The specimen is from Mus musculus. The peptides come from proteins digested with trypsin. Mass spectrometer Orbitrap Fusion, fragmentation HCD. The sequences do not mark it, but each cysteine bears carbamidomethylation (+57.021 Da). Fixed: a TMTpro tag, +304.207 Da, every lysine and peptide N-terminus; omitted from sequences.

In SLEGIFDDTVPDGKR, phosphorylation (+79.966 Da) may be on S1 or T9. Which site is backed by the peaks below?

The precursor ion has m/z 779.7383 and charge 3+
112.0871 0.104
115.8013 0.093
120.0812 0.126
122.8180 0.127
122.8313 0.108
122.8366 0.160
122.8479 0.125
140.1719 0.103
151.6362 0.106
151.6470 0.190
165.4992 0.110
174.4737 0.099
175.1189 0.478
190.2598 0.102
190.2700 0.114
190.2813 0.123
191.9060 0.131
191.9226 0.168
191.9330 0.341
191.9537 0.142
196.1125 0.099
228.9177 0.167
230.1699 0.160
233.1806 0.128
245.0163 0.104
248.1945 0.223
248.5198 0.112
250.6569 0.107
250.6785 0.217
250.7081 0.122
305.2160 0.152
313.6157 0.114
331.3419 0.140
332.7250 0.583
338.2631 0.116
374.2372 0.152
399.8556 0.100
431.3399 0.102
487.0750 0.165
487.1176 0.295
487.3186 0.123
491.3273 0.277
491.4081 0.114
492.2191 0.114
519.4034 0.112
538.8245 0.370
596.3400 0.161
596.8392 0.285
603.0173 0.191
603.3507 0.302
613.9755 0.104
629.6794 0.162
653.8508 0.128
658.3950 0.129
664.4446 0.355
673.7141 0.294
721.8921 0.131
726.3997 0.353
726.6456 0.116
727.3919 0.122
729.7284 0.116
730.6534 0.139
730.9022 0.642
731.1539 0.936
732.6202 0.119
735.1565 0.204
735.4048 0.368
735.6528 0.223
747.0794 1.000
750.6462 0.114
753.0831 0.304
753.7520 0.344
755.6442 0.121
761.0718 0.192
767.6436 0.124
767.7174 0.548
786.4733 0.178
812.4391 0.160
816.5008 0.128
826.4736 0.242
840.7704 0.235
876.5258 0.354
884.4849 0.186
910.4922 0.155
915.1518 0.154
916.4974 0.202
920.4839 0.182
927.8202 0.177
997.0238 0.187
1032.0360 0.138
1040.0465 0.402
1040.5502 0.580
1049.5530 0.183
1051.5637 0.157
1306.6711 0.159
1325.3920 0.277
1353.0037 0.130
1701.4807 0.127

The answer is S1, corresponding to S(+79.97)LEGIFDDTVPDGKR. A fit to y7++ at 538.8245, y8++ at 596.3400 and y12++ at 812.4391 is obtained with S1 and not with T9.

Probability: 99%
Peak annotations: 112.0871 [immonium R-NH3] | 120.0812 [immonium F] | 175.1189 [y1] | 305.2160 [cleaved tag] | 332.7250 [y3++] | 487.3186 [b2-H3PO4] | 538.8245 [y7++] | 596.3400 [y8++] | 653.8508 [y9++] | 664.4446 [y3] | 727.3919 [y10++] | 747.0794 [precursor-H3PO4+++] | 786.4733 [b5-H3PO4] | 812.4391 [y12++] | 876.5258 [y5]